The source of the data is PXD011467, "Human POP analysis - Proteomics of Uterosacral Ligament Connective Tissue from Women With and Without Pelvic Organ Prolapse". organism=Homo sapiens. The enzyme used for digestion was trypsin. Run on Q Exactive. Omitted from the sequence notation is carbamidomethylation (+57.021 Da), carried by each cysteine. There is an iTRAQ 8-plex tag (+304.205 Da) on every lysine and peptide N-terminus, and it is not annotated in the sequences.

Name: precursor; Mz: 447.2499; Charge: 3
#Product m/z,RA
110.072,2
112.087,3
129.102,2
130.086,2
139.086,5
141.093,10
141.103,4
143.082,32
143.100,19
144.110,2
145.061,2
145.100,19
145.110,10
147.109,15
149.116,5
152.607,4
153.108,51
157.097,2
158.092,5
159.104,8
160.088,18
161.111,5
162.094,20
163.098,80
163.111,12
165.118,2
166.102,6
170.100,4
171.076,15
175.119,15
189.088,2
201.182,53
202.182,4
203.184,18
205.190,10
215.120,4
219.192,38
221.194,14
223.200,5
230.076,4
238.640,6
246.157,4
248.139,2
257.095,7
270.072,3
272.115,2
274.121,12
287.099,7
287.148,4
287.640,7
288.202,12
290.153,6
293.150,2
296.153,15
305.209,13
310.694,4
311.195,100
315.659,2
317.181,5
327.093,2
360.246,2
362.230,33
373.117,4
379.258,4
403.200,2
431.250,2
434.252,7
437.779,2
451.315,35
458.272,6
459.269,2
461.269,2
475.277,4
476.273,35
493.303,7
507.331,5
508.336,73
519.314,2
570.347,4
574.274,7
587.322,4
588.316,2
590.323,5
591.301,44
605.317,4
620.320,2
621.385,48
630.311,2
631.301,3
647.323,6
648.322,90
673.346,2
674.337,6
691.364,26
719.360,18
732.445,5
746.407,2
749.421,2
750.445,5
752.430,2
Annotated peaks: 246.157 y2-NH3^2, 287.099 int(NDG), 305.209 whole tag, 311.195 y3^2, 362.230 b1, 451.315 y1, 476.273 b2, 508.336 y2, 574.274 b3-NH3, 591.301 b3, 621.385 y3, 630.311 b4-H2O, 631.301 b4-NH3, 648.322 b4, 691.364 a5, 719.360 b5
Sequence: GNDGAP(ox)GK 90%
PTMs: oxidation on P6; Precursor mass error: -5.5 ppm; Bonds covered: 7 of 7; Protein match: Collagen alpha-1(III) chain (COL3A1, P02461); Protein positions: 585-592; Measured neutral mass: 1338.728 Da; Order not fixed by the main ion series: none